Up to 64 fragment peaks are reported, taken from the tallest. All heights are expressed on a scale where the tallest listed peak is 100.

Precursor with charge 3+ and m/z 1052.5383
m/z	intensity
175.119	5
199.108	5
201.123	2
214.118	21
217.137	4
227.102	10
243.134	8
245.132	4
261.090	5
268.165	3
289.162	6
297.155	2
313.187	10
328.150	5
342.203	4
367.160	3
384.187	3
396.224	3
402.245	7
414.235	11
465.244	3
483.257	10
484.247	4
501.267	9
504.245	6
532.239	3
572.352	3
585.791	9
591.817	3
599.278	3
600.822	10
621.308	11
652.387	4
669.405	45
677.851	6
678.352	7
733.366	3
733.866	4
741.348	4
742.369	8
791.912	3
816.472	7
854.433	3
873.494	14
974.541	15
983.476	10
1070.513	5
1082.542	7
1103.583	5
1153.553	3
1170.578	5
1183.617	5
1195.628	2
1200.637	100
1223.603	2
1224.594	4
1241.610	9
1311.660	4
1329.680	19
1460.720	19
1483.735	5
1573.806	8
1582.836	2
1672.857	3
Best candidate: VNVTSPNGTTQAALEVLMEPETGFPGLLNR (99%)
Modifications: none | Elemental formula: C137H223N37O46S | Share of listed intensity explained: 80% | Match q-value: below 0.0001 | Protein's organism: Ruegeria pomeroyi | Order not shown by the fragments: V1-N2, P6-A12, L14-E15, G26-L27
Fragment assignments: y11 at 1200.637, y6 at 669.405, b2 at 214.118, y12 at 1329.680, y13 at 1460.720, y9 at 974.541, y8 at 873.494, b4 at 414.235, b3 at 313.187, b5-H2O at 483.257, internal EP at 227.102, y11++ at 600.822, b5 at 501.267, b13 at 1241.610, y14 at 1573.806, internal LE at 243.134, y3 at 402.245, y7 at 816.472, y2 at 289.162, b12 at 1170.578, b15 at 1483.735, internal ME at 261.090, y1 at 175.119, internal PET at 328.150, y10 at 1103.583, y11-NH3 at 1183.617, internal EP-CO at 199.108, internal LM-CO at 217.137, b13-NH3 at 1224.594, y12-H2O at 1311.660, internal LEV at 342.203, internal LM at 245.132, internal PETGF at 532.239, y15 at 1672.857, y5 at 572.352, y11-H2O++ at 591.817, b4-H2O at 396.224, internal PNGTTQ at 599.278, internal PGL at 268.165, b12-NH3 at 1153.553, b13-H2O at 1223.603, internal VT at 201.123

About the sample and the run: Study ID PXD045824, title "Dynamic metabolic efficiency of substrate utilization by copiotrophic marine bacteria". The study's record names Alteromonas macleodii and Ruegeria pomeroyi DSS-3. Experimental condition: strain: DSS-3; material: cells; medium: acetate. Peptides were generated by digestion with trypsin. Instrument used: Orbitrap Fusion.